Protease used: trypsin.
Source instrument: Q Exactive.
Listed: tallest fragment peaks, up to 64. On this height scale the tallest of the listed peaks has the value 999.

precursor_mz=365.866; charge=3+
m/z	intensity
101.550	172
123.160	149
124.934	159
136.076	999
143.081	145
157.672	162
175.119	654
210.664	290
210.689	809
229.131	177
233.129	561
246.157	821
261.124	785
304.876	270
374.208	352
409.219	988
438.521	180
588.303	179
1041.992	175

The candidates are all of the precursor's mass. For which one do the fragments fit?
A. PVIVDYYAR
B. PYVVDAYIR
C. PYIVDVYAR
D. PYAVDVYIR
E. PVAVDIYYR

Pick C, PYIVDVYAR.

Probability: 99%
Fragment ions:
- y1, 175.119
- y2, 246.157
- y3, 409.219
- b2, 261.124
- b3, 374.208
- b5, 588.303
- y2-NH3, 229.131
- a2, 233.129
- imm(Y), 136.076